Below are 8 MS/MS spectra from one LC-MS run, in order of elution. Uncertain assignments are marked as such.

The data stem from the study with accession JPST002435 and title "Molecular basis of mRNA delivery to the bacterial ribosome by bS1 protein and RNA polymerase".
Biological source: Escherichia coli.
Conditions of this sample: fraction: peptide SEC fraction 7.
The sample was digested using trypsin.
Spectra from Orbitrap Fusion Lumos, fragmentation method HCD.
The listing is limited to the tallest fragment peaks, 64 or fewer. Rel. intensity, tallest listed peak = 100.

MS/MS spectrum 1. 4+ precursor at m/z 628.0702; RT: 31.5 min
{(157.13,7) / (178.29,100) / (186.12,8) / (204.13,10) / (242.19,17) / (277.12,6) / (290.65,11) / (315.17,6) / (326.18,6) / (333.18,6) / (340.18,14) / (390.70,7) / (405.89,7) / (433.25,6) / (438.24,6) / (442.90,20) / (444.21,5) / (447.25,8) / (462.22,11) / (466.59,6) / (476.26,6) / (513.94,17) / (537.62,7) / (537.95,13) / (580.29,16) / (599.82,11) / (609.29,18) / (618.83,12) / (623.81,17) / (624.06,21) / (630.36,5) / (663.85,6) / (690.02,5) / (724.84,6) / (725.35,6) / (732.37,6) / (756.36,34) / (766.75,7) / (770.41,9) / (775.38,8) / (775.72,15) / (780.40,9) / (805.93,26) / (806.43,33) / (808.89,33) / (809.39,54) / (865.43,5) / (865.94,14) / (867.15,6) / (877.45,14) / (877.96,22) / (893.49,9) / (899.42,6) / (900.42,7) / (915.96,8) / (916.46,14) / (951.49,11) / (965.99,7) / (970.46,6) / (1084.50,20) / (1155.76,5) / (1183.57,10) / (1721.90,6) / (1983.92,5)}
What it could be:
1) GKEQHVTIPAHQVNAE(me)FFEEGK (90%)
Explained intensity: 71% | Cleavages seen: 17 of 21 | Residues the ladder does not order: G1-K2, Q4-H5, P9-A10, G21-K22
Fragment ions:
{(157.13,7) (none) / (178.29,100) (none) / (186.12,8) (b2) / (204.13,10) (y2) / (242.19,17) (none) / (277.12,6) (FE internal) / (290.65,11) (b5^2) / (315.17,6) (b3) / (326.18,6) (none) / (333.18,6) (y3) / (340.18,14) (b6^2) / (390.70,7) (b7^2) / (405.89,7) (none) / (433.25,6) (none) / (438.24,6) (b8-H2O^2) / (442.90,20) (b12^3) / (444.21,5) (y4-H2O) / (447.25,8) (b8^2) / (462.22,11) (y4) / (466.59,6) (none) / (476.26,6) (none) / (513.94,17) (b14^3) / (537.62,7) (b15^3) / (537.95,13) (b15^3 isotope) / (580.29,16) (b5) / (599.82,11) (b11^2) / (609.29,18) (y5) / (618.83,12) (none) / (623.81,17) (prec-NH3^4) / (624.06,21) (prec-NH3^4 isotope) / (630.36,5) (none) / (663.85,6) (b12^2) / (690.02,5) (none) / (724.84,6) (y12^2) / (725.35,6) (y12^2 isotope) / (732.37,6) (y19^3) / (756.36,34) (y6) / (766.75,7) (none) / (770.41,9) (b14^2) / (775.38,8) (y20^3) / (775.72,15) (y20^3 isotope) / (780.40,9) (b7) / (805.93,26) (b15^2) / (806.43,33) (b15^2 isotope) / (808.89,33) (y14^2) / (809.39,54) (y14^2 isotope) / (865.43,5) (y15^2) / (865.94,14) (none) / (867.15,6) (none) / (877.45,14) (b16^2) / (877.96,22) (b16^2 isotope) / (893.49,9) (b8) / (899.42,6) (y7) / (900.42,7) (none) / (915.96,8) (y16^2) / (916.46,14) (y16^2 isotope) / (951.49,11) (none) / (965.99,7) (none) / (970.46,6) (y8) / (1084.50,20) (y9) / (1155.76,5) (none) / (1183.57,10) (y10) / (1721.90,6) (none) / (1983.92,5) (none)}

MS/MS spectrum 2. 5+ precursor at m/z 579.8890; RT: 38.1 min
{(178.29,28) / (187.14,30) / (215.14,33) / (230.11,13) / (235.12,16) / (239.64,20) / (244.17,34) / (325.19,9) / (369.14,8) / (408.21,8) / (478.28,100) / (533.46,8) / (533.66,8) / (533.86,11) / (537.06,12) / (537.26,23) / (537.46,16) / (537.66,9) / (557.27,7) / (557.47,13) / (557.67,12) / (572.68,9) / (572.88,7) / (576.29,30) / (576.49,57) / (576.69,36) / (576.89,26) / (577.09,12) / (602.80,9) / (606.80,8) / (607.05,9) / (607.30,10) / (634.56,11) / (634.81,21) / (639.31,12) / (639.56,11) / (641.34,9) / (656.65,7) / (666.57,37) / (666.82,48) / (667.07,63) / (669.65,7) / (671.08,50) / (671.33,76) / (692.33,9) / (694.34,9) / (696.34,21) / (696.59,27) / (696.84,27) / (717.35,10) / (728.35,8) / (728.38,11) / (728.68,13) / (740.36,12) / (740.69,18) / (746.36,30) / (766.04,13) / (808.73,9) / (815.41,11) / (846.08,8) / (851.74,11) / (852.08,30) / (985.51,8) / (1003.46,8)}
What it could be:
1) LTQEQLDNFRQEVHGN(deam)GLSSYPHPK (70%)
2) LTQEQLDN(deam)FRQEVHGNGLSSYPHPK (10%)
3) LTQEQ(deam)LDNFRQEVHGNGLSSYPHPK (5%)
4) LTQEQLDNFRQ(deam)EVHGNGLSSYPHPK (5%)
Localization is not certain.
Fragment ions, taking the likeliest candidate:
{(178.29,28) (none) / (187.14,30) (a2) / (215.14,33) (b2) / (230.11,13) (none) / (235.12,16) (none) / (239.64,20) (y4^2) / (244.17,34) (y2) / (325.19,9) (b3-H2O) / (369.14,8) (none) / (408.21,8) (y7^2) / (478.28,100) (y4) / (533.46,8) (none) / (533.66,8) (none) / (533.86,11) (none) / (537.06,12) (y23^5) / (537.26,23) (y23^5 isotope) / (537.46,16) (y23^5 2nd isotope) / (537.66,9) (y23^5 3rd isotope) / (557.27,7) (y24^5) / (557.47,13) (y24^5 isotope) / (557.67,12) (y24^5 2nd isotope) / (572.68,9) (none) / (572.88,7) (none) / (576.29,30) (prec-H2O^5) / (576.49,57) (prec-NH3^5) / (576.69,36) (prec-NH3^5 isotope) / (576.89,26) (prec-NH3^5 2nd isotope) / (577.09,12) (prec-NH3^5 3rd isotope) / (602.80,9) (none) / (606.80,8) (none) / (607.05,9) (none) / (607.30,10) (none) / (634.56,11) (none) / (634.81,21) (none) / (639.31,12) (none) / (639.56,11) (none) / (641.34,9) (y5) / (656.65,7) (b17^3) / (666.57,37) (none) / (666.82,48) (none) / (667.07,63) (none) / (669.65,7) (none) / (671.08,50) (none) / (671.33,76) (none) / (692.33,9) (none) / (694.34,9) (b18^3) / (696.34,21) (none) / (696.59,27) (none) / (696.84,27) (none) / (717.35,10) (none) / (728.35,8) (y19^3) / (728.38,11) (y6) / (728.68,13) (y19^3 isotope) / (740.36,12) (none) / (740.69,18) (none) / (746.36,30) (none) / (766.04,13) (y20^3) / (808.73,9) (y21^3) / (815.41,11) (y7) / (846.08,8) (none) / (851.74,11) (y22^3) / (852.08,30) (y22^3 isotope) / (985.51,8) (y9) / (1003.46,8) (none)}

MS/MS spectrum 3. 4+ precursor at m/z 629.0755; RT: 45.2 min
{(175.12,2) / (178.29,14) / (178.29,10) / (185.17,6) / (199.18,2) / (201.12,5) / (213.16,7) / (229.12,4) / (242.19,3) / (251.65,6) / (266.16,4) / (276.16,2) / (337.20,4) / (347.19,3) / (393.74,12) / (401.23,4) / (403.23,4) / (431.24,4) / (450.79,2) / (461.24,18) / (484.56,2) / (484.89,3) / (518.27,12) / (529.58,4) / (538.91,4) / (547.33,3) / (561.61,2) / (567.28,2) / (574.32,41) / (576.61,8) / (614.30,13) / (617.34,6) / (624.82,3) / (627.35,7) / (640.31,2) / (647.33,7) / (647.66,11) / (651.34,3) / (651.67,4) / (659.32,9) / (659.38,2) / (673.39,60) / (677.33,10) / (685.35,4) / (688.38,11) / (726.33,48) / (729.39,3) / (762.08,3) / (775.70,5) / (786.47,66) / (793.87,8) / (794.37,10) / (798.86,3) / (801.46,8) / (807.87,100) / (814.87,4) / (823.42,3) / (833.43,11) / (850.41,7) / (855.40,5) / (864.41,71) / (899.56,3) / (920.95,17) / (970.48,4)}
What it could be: not identified

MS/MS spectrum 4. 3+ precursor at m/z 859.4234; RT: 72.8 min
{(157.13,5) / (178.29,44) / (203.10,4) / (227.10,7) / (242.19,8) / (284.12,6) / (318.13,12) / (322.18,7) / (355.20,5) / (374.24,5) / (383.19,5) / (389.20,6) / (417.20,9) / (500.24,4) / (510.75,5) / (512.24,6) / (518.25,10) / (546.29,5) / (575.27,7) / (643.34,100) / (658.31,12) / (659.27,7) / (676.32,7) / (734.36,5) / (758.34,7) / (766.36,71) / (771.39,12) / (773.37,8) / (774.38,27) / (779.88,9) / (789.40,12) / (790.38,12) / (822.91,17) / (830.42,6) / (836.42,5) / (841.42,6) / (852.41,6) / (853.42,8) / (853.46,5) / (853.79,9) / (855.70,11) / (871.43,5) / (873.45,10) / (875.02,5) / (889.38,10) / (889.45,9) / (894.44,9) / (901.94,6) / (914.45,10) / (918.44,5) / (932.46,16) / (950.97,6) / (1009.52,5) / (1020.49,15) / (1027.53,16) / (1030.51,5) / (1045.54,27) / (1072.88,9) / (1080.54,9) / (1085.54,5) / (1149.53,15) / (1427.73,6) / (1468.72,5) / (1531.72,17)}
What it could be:
1) TTDVTGTIE(me)LPEGVEM(ox)VMPGDNIK (90%)
Explained intensity: 73% | Cleavages seen: 16 of 23 | Residues the ladder does not order: P11-V14, G20-D21, N22-K24
Fragment ions:
{(157.13,5) (none) / (178.29,44) (none) / (203.10,4) (b2) / (227.10,7) (PE internal) / (242.19,8) (y2-H2O) / (284.12,6) (PEG internal) / (318.13,12) (b3) / (322.18,7) (y6^2) / (355.20,5) (none) / (374.24,5) (y3) / (383.19,5) (PEGV internal) / (389.20,6) (a4) / (417.20,9) (b4) / (500.24,4) (b5-H2O) / (510.75,5) (y9^2) / (512.24,6) (PEGVE internal) / (518.25,10) (b5) / (546.29,5) (y5) / (575.27,7) (b6) / (643.34,100) (y6) / (658.31,12) (b7-H2O) / (659.27,7) (PEGVEM(ox) internal) / (676.32,7) (b7) / (734.36,5) (y14-CH4SO^2) / (758.34,7) (none) / (766.36,71) (y14^2) / (771.39,12) (b8-H2O) / (773.37,8) (none) / (774.38,27) (y7) / (779.88,9) (none) / (789.40,12) (b8) / (790.38,12) (none) / (822.91,17) (y15^2) / (830.42,6) (none) / (836.42,5) (none) / (841.42,6) (none) / (852.41,6) (none) / (853.42,8) (prec-H2O^3) / (853.46,5) (none) / (853.79,9) (none) / (855.70,11) (none) / (871.43,5) (none) / (873.45,10) (y8) / (875.02,5) (none) / (889.38,10) (none) / (889.45,9) (none) / (894.44,9) (y16^2) / (901.94,6) (none) / (914.45,10) (b9-H2O) / (918.44,5) (none) / (932.46,16) (b9) / (950.97,6) (y17^2) / (1009.52,5) (none) / (1020.49,15) (y9) / (1027.53,16) (b10-H2O) / (1030.51,5) (none) / (1045.54,27) (b10) / (1072.88,9) (none) / (1080.54,9) (y20^2) / (1085.54,5) (y10-CH4SO) / (1149.53,15) (y10) / (1427.73,6) (b14) / (1468.72,5) (none) / (1531.72,17) (y14)}

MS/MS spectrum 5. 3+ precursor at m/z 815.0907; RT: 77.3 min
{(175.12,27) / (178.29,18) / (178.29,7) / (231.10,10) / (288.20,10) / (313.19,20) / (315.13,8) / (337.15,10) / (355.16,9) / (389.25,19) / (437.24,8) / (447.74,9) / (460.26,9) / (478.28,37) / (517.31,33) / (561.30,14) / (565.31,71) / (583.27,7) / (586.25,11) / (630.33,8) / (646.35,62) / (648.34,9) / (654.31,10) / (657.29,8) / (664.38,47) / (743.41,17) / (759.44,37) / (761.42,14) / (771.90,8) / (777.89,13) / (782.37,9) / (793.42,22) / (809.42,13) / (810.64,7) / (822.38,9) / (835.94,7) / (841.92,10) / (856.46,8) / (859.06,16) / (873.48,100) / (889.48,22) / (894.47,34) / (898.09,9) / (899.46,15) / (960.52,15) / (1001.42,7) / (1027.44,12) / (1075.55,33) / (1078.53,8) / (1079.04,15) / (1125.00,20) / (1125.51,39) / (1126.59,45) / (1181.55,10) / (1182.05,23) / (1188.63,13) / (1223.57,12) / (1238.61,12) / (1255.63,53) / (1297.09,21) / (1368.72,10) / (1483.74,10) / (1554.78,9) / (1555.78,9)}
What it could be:
1) LAQFTSLQADLEN(-nh3)GVNLEQTIR (70%)
2) something else (30%)
Fragment ions:
{(175.12,27) (y1) / (178.29,18) (none) / (178.29,7) (none) / (231.10,10) (none) / (288.20,10) (y2) / (313.19,20) (b3) / (315.13,8) (QAD internal) / (337.15,10) (none) / (355.16,9) (none) / (389.25,19) (y3) / (437.24,8) (y7^2) / (447.74,9) (none) / (460.26,9) (b4) / (478.28,37) (none) / (517.31,33) (y4) / (561.30,14) (b5) / (565.31,71) (none) / (583.27,7) (none) / (586.25,11) (none) / (630.33,8) (b6-H2O) / (646.35,62) (y5) / (648.34,9) (b6) / (654.31,10) (none) / (657.29,8) (none) / (664.38,47) (none) / (743.41,17) (b7-H2O) / (759.44,37) (y6) / (761.42,14) (b7) / (771.90,8) (none) / (777.89,13) (y14^2) / (782.37,9) (none) / (793.42,22) (none) / (809.42,13) (prec-NH3^3) / (810.64,7) (none) / (822.38,9) (none) / (835.94,7) (none) / (841.92,10) (y15^2) / (856.46,8) (y7-NH3) / (859.06,16) (none) / (873.48,100) (y7) / (889.48,22) (b8) / (894.47,34) (none) / (898.09,9) (none) / (899.46,15) (none) / (960.52,15) (b9) / (1001.42,7) (none) / (1027.44,12) (none) / (1075.55,33) (b10) / (1078.53,8) (none) / (1079.04,15) (none) / (1125.00,20) (none) / (1125.51,39) (none) / (1126.59,45) (y10) / (1181.55,10) (none) / (1182.05,23) (none) / (1188.63,13) (b11) / (1223.57,12) (none) / (1238.61,12) (y11-NH3) / (1255.63,53) (y11) / (1297.09,21) (none) / (1368.72,10) (y12) / (1483.74,10) (y13) / (1554.78,9) (y14) / (1555.78,9) (y14 isotope)}

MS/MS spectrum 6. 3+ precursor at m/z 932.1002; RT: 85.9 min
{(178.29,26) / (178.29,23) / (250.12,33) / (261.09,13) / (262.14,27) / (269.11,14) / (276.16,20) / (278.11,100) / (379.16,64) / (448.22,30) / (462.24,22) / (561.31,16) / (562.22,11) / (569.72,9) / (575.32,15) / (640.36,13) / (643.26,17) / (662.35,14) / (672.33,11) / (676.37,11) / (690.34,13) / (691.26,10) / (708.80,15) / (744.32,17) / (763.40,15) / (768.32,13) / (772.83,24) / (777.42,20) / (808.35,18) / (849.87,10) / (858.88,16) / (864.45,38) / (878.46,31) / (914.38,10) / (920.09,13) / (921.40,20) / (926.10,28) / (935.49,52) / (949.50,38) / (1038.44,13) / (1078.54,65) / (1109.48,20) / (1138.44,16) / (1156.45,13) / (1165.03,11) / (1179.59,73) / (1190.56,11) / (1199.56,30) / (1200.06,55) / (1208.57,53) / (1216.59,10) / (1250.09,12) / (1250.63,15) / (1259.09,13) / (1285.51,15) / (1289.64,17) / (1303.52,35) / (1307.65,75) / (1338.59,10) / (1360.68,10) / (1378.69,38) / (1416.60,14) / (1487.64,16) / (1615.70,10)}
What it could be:
1) NYTPYEGDESFLAGATE(me)ATTTLWDK (75%)
2) NYTPYEGDESFLAGATEATTTLWD(me)K (10%)
3) something else (15%)
Localization is not certain.
Fragment ions, taking the likeliest candidate:
{(178.29,26) (none) / (178.29,23) (none) / (250.12,33) (a2) / (261.09,13) (b2-NH3) / (262.14,27) (y2) / (269.11,14) (none) / (276.16,20) (none) / (278.11,100) (b2) / (379.16,64) (b3) / (448.22,30) (y3) / (462.24,22) (none) / (561.31,16) (y4) / (562.22,11) (PYEGD internal) / (569.72,9) (none) / (575.32,15) (none) / (640.36,13) (none) / (643.26,17) (none) / (662.35,14) (y5) / (672.33,11) (none) / (676.37,11) (none) / (690.34,13) (none) / (691.26,10) (PYEGDE internal) / (708.80,15) (none) / (744.32,17) (none) / (763.40,15) (y6) / (768.32,13) (b6) / (772.83,24) (none) / (777.42,20) (none) / (808.35,18) (none) / (849.87,10) (none) / (858.88,16) (none) / (864.45,38) (y7) / (878.46,31) (none) / (914.38,10) (none) / (920.09,13) (none) / (921.40,20) (none) / (926.10,28) (prec-H2O^3) / (935.49,52) (y8) / (949.50,38) (none) / (1038.44,13) (none) / (1078.54,65) (y9) / (1109.48,20) (none) / (1138.44,16) (b10-H2O) / (1156.45,13) (b10) / (1165.03,11) (none) / (1179.59,73) (y10) / (1190.56,11) (none) / (1199.56,30) (y22-H2O^2) / (1200.06,55) (y22-NH3^2) / (1208.57,53) (y22^2) / (1216.59,10) (none) / (1250.09,12) (y23-H2O^2) / (1250.63,15) (y11) / (1259.09,13) (y23^2) / (1285.51,15) (b11-H2O) / (1289.64,17) (y12-H2O) / (1303.52,35) (b11) / (1307.65,75) (y12) / (1338.59,10) (none) / (1360.68,10) (y13-H2O) / (1378.69,38) (y13) / (1416.60,14) (b12) / (1487.64,16) (b13) / (1615.70,10) (b15)}

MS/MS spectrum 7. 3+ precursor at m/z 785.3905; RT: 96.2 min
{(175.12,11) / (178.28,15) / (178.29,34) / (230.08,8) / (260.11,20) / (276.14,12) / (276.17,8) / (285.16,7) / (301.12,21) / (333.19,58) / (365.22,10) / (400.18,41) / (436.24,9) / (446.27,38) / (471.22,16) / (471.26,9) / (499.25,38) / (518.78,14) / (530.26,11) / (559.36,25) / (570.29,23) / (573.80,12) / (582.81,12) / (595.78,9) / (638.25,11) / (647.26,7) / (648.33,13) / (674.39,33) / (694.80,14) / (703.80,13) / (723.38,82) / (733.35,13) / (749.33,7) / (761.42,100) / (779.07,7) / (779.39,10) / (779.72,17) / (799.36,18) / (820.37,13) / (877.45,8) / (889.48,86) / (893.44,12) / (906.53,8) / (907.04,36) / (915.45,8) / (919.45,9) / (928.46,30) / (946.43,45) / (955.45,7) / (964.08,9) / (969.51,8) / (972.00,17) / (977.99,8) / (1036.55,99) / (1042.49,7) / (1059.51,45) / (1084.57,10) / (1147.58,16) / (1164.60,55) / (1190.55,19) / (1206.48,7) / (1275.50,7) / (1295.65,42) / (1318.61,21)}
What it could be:
1) VDGGAVANN(deam)FLMQFQSDILGTR (65%)
2) VDGGAVAN(deam)NFLMQFQSDILGTR (35%)
Localization is not certain.
Fragment ions, taking the likeliest candidate:
{(175.12,11) (y1) / (178.28,15) (none) / (178.29,34) (none) / (230.08,8) (NN(deam) internal) / (260.11,20) (MQ internal) / (276.14,12) (QF internal) / (276.17,8) (y2) / (285.16,7) (VAN internal) / (301.12,21) (ANN(deam) internal) / (333.19,58) (y3) / (365.22,10) (none) / (400.18,41) (b5) / (436.24,9) (y8-H2O^2) / (446.27,38) (y4) / (471.22,16) (none) / (471.26,9) (a6) / (499.25,38) (b6) / (518.78,14) (y9^2) / (530.26,11) (none) / (559.36,25) (y5) / (570.29,23) (b7) / (573.80,12) (y10-H2O^2) / (582.81,12) (y10^2) / (595.78,9) (none) / (638.25,11) (none) / (647.26,7) (none) / (648.33,13) (y11^2) / (674.39,33) (y6) / (694.80,14) (none) / (703.80,13) (none) / (723.38,82) (none) / (733.35,13) (none) / (749.33,7) (none) / (761.42,100) (y7) / (779.07,7) (none) / (779.39,10) (prec-H2O^3) / (779.72,17) (prec-NH3^3) / (799.36,18) (b9) / (820.37,13) (none) / (877.45,8) (none) / (889.48,86) (y8) / (893.44,12) (none) / (906.53,8) (none) / (907.04,36) (none) / (915.45,8) (none) / (919.45,9) (y16-H2O^2) / (928.46,30) (y16^2) / (946.43,45) (b10) / (955.45,7) (none) / (964.08,9) (none) / (969.51,8) (none) / (972.00,17) (none) / (977.99,8) (y17^2) / (1036.55,99) (y9) / (1042.49,7) (b11-NH3) / (1059.51,45) (b11) / (1084.57,10) (none) / (1147.58,16) (y10-NH3) / (1164.60,55) (y10) / (1190.55,19) (b12) / (1206.48,7) (none) / (1275.50,7) (none) / (1295.65,42) (y11) / (1318.61,21) (b13)}

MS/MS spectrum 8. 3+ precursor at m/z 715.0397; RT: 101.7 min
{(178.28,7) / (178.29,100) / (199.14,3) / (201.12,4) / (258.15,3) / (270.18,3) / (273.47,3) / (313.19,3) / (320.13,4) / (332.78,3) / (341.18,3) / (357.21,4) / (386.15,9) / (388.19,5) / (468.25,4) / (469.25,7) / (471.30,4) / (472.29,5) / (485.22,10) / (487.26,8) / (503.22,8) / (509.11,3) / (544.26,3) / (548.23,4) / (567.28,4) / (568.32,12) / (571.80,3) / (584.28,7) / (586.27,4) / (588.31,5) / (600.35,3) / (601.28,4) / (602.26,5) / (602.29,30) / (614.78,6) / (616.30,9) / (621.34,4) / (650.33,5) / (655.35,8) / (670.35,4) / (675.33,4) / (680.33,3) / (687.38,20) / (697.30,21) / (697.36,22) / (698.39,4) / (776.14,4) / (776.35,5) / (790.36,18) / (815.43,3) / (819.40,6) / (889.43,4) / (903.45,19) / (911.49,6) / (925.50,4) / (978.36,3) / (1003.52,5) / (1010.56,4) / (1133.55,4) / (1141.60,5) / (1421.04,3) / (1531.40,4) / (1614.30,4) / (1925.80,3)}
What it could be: no confident match